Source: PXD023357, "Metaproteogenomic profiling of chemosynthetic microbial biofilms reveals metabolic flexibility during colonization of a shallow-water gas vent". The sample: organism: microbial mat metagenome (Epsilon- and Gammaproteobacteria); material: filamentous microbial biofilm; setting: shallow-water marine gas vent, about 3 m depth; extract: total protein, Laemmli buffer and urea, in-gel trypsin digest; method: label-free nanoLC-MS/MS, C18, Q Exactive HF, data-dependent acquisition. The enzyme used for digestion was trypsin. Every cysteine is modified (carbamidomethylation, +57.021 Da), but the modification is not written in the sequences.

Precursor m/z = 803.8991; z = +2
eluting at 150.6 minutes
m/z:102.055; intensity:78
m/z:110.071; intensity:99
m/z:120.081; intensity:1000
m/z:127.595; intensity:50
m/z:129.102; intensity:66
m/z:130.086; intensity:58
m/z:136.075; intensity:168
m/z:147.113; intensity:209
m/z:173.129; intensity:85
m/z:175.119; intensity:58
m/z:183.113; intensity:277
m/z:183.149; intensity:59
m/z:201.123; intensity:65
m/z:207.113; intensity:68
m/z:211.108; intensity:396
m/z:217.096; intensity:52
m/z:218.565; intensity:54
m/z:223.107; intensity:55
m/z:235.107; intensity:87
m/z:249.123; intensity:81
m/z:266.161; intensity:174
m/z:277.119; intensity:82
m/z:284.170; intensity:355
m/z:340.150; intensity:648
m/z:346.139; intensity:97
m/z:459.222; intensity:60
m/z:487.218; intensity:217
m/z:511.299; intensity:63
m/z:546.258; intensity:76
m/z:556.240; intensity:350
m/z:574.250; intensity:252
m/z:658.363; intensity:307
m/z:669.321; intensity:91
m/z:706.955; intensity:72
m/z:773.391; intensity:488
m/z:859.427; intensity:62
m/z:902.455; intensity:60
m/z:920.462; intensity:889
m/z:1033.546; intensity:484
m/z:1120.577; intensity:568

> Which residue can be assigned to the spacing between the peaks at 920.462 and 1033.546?
The spacing of 113.084 matches leucine or isoleucine (L/I), whose residue mass is 113.084.

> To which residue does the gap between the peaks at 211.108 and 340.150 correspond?
Peak-to-peak difference 129.042; matches glutamate (E), residue mass 129.043.

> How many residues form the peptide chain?
13 residues.

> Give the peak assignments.
y1 (147.11); y2 (284.17); y4 (511.30); y5 (658.36); y6 (773.39); y7 (920.46); y8 (1033.55); y9 (1120.58); b2 (211.11); b3 (340.15); b4 (487.22); b5 (574.25); y1-H2O (129.10); y1-NH3 (130.09); y2-H2O (266.16); y7-H2O (902.46); b5-H2O (556.24); b6-H2O (669.32); a2 (183.11); a4 (459.22); a5 (546.26); int SL-CO (173.13); int SL (201.12); int FS-CO (207.11); int FS-H2O (217.10); int FS (235.11); int EF-CO (249.12); int EF (277.12); imm E (102.06); imm H (110.07); imm F (120.08)

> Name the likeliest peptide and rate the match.
1. [Gln->pyro-Glu]-QVEFSLFDFNLHK	confident

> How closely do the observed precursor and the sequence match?
Computed m/z 803.8986, giving +0.6 ppm error.